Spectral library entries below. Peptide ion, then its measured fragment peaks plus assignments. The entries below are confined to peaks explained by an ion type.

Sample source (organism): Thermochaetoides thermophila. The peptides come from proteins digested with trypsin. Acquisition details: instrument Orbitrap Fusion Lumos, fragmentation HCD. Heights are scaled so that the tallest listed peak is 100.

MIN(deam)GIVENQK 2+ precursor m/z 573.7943
217.137/100 "a2", 245.132/12 "b2", 258.144/4 "y2-NH3", 286.140/6 "internal IN(deam)G", 389.215/15 "y3",
518.259/15 "y4", 617.326/13 "y5", 787.432/10 "y7", 884.447/5 "y8-H2O", 885.433/8 "y8-NH3",
902.461/86 "y8", 1015.539/8 "y9"
Confidence: confident

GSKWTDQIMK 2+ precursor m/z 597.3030
216.134/11 "internal SK", 244.093/4 "internal DQ", 255.145/17 "b3-H2O", 260.143/5 "y2-H2O", 273.155/14 "b3",
278.153/27 "y2", 345.140/10 "internal TDQ", 357.177/4 "internal DQI", 391.237/9 "y3", 431.240/7 "a4",
441.223/12 "b4-H2O", 458.224/6 "internal TDQI", 459.234/16 "b4", 501.284/3 "y4-H2O", 502.268/6 "y4-NH3",
516.764/5 "y8-NH3 2+", 519.296/15 "y4", 525.276/21 "y8 2+", 531.217/9 "internal WTDQ", 568.789/4 "y9 2+",
588.295/12 "precursor-H2O 2+", 616.306/7 "y5-H2O", 634.323/13 "y5", 675.305/7 "b6", 735.370/62 "y6",
803.369/7 "b7", 888.454/4 "a8", 903.440/6 "y7-H2O", 916.450/10 "b8", 921.449/100 "y7",
1047.488/8 "b9", 1049.543/7 "y8"
Confidence: confident